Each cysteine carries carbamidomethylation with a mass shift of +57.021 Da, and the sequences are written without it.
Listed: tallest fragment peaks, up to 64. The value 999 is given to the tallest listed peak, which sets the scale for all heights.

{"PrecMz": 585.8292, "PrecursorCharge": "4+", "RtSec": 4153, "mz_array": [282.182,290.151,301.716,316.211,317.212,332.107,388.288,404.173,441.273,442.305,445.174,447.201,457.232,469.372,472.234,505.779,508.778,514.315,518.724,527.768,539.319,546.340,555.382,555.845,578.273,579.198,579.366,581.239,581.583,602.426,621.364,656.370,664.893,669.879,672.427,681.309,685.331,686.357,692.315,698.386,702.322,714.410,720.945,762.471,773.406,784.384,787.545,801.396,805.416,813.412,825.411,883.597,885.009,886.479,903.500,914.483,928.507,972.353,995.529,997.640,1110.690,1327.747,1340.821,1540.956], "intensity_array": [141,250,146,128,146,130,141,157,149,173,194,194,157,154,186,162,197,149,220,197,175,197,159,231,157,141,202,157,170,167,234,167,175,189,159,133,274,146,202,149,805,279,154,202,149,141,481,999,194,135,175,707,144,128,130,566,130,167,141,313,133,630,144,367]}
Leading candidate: TDDLKEVIVSNENPALTIIKK [99%]
Mods: none
Theoretical neutral mass: 2339.2948 Da
Precursor mass error: -3.0 ppm
Explained intensity: 40%
Cleavages seen: 10 of 20
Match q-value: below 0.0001
Peak labels:
mz,ion
801.40,b7
702.32,b6
883.60,y8
1327.75,y12
914.48,b8
997.64,y9
442.31,y8(2+)
581.58,parent-17(4+)
602.43,y5
441.27,int. EVIV
773.41,a7
301.72,y5(2+)
282.18,int. PAL
388.29,y3
784.38,b7-17
995.53,b9-18
813.41,b15(2+)
332.11,b3

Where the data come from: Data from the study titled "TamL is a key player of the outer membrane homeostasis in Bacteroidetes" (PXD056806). The sample originates from Flavobacterium johnsoniae. Sample conditions: medium: CYE medium. Proteins were subjected to digestion with trypsin. For these measurements the instrument was timsTOF Pro.